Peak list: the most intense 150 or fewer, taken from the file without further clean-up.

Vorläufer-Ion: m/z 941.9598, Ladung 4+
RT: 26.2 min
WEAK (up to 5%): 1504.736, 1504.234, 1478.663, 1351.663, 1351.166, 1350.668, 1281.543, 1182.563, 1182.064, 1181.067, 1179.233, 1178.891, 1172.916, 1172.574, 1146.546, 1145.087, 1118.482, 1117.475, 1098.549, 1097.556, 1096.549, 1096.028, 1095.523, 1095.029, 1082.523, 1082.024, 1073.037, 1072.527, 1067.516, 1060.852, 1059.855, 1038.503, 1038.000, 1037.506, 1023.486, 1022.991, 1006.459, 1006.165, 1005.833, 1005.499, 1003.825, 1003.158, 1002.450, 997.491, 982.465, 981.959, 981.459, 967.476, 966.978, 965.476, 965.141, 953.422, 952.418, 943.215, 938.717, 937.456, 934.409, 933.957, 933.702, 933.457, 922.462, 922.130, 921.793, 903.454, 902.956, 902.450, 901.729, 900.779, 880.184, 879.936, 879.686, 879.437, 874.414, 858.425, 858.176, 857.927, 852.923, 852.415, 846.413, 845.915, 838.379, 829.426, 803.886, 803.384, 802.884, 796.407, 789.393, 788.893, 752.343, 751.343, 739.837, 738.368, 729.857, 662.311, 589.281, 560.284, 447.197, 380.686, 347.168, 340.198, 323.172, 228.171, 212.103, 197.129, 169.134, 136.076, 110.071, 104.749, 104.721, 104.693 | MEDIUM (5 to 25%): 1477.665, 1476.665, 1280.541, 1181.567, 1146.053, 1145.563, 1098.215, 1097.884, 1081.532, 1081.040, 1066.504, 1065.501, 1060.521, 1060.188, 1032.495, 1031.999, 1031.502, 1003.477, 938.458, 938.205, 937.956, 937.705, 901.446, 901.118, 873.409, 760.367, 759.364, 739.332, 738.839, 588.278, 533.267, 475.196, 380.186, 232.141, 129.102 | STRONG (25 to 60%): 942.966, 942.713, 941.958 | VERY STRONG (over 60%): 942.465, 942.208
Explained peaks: y2 +GR (232.141); y3 +D (347.168); y5 +SV (533.267); y6 +E (662.311); y7 +P (759.364); y7²⁺ (380.186); y8 +N (873.409); y9 +E (1002.450); y10 +D (1117.475); y11 +Y (1280.541); y13 +PV (1476.665); y13²⁺ (738.839); y14²⁺ +K (802.884); y15²⁺ +V (852.415); y17²⁺ +EE (981.459); y19²⁺ +NI (1095.029); y21²⁺ +AT (1181.067); y24²⁺ +PNK (1350.668); y24³⁺ (900.779); y27³⁺ +SNL (1005.499); y28³⁺ +Y (1059.855); y29³⁺ +L (1097.556); y31⁴⁺ +SH (879.437); b4 (475.196); b5 +L (588.278); b6 +Y (751.343); b7 +S (838.379); b8 +N (952.418); b9 +L (1065.501); b13²⁺ (738.368); b14²⁺ +T (788.893); b15²⁺ +N (845.915); b17²⁺ +IE (966.978); b18²⁺ +E (1031.502); b19²⁺ +V (1081.040); b20²⁺ +K (1145.087); b24³⁺ (921.793); b8-H2O (934.409); b13-NH3²⁺ (729.857); b18-NH3²⁺ (1022.991); b19-NH3²⁺ (1072.527); a4 (447.197); a5 (560.284); a9 (1037.506); parent-H2O⁴⁺ (937.456); parent-NH3⁴⁺ (937.705); parent⁴⁺ (941.958); PV-CO internal (169.134); PV internal (197.129); PN internal (212.103); VK internal (228.171); PNK internal (340.198); imm(H) (110.071); imm(Y) (136.076); y7²⁺+i (380.686); b5+i (589.281); b6+i (752.343); y7+i (760.367); b14²⁺+i (789.393); y14²⁺+i (803.384); y14²⁺+2i (803.886); b15²⁺+i (846.413); y15²⁺+i (852.923); y8+i (874.414); y31⁴⁺+i (879.686); y31⁴⁺+2i (879.936); y31⁴⁺+3i (880.184); y24³⁺+i (901.118); y24³⁺+2i (901.446); b24³⁺+i (922.130); b24³⁺+2i (922.462); parent-NH3⁴⁺+i (937.956); parent-NH3⁴⁺+2i (938.205); parent-NH3⁴⁺+3i (938.458); parent⁴⁺+i (942.208); parent⁴⁺+2i (942.465); parent⁴⁺+3i (942.713); b8+i (953.422); b17²⁺+i (967.476); y17²⁺+i (981.959); y17²⁺+2i (982.465); y27³⁺+i (1005.833); y27³⁺+2i (1006.165); b18-NH3²⁺+i (1023.486); b18²⁺+i (1031.999); b18²⁺+2i (1032.495); y28³⁺+i (1060.188); y28³⁺+2i (1060.521); y28³⁺+3i (1060.852); b9+i (1066.504); b9+2i (1067.516); b19-NH3²⁺+i (1073.037); b19²⁺+i (1081.532); y19²⁺+i (1095.523); y19²⁺+2i (1096.028); y29³⁺+i (1097.884); y29³⁺+2i (1098.215); y29³⁺+3i (1098.549); y10+i (1118.482); y21²⁺+i (1181.567); y21²⁺+2i (1182.064); y21²⁺+3i (1182.563); y11+i (1281.543); y24²⁺+i (1351.166); y24²⁺+2i (1351.663); y13+i (1477.665); y13+2i (1478.663)
Best match: YSSHLYSNLPNKATNIEEVKPVYDENPESVDGR [99%]
Theoretical neutral mass: 3763.7966 Da | Precursor error: +3.6 ppm | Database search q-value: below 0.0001 | Protein's organism: Cellulophaga lytica | Neutral mass: 3763.810 Da

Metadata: Species listed for the study: Cellulophaga lytica and Pseudosulfitobacter pseudonitzschiae. Experimental condition: material: cells from agar colonies; medium: RMAR agar (1.2% agar). The enzyme used for digestion was trypsin. Fragmentation was carried out by HCD, with Orbitrap Exploris 480 as the instrument.